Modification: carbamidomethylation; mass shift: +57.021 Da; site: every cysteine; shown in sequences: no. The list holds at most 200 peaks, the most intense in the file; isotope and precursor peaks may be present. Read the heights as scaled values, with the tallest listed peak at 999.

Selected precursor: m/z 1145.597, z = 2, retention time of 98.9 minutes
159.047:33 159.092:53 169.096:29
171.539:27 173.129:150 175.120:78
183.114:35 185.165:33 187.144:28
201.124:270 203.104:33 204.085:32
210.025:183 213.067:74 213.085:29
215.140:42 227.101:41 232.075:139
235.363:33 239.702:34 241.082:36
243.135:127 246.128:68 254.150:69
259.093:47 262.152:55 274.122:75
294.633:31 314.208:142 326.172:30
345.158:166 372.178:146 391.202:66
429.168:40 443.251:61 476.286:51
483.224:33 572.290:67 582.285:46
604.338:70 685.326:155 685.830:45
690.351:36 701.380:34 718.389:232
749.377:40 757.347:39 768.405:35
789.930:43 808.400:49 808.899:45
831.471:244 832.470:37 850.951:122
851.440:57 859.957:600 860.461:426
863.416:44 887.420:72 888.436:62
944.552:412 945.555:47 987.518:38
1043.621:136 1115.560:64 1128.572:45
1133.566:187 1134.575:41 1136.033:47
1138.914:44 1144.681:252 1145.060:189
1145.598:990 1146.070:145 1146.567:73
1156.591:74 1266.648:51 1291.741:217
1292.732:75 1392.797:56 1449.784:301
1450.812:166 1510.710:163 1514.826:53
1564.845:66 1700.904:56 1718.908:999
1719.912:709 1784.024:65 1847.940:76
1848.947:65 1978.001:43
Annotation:
173.129: a_2
175.120: y_1
183.114: b_2-H2O
187.144: int(LT-CO)
201.124: b_2
215.140: int(LT)
241.082: int(EE-H2O)
243.135: int(LE)
259.093: int(EE)
262.152: y_2
314.208: b_3
372.178: int(LEE)
443.251: b_4
476.286: y_4
572.290: b_5
604.338: y_5
718.389: y_6
831.471: y_7
832.470: y_7 13C
850.951: y_16-H2O^2
851.440: y_16-NH3^2
859.957: y_16^2
860.461: y_16^2 13C
944.552: y_8
945.555: y_8 13C
1043.621: y_9
1145.598: p^2
1291.741: y_11
1392.797: y_12
1449.784: y_13
1564.845: y_14
1700.904: y_16-H2O
1718.908: y_16
1719.912: y_16 13C
1847.940: y_17
1848.947: y_17 13C
Proposed peptides:
1. SLLEEPGN[+0.9840]GTFTVILNQLTSR (prob. 99%)
Modifications: deamidation on N8 | Theoretical neutral mass: 2289.1852 Da | Explained intensity: 65% | Backbone bonds with an ion: 16 of 20 | Protein match: Polymeric immunoglobulin receptor (PIGR, P01833) | Protein positions: 414-434 | Observed mass: 2289.179 Da | Residues whose order the peaks leave open: S1-L2, P6-G7, F11-T12, L18-T19

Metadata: In terms of species, the sample is from Homo sapiens. Sample details: material: lung tissue; clinical group: lung adenocarcinoma tumor; method: nanoLC-MS/MS, Q Exactive Plus, data-dependent, label-free. Spectra were acquired by HCD fragmentation.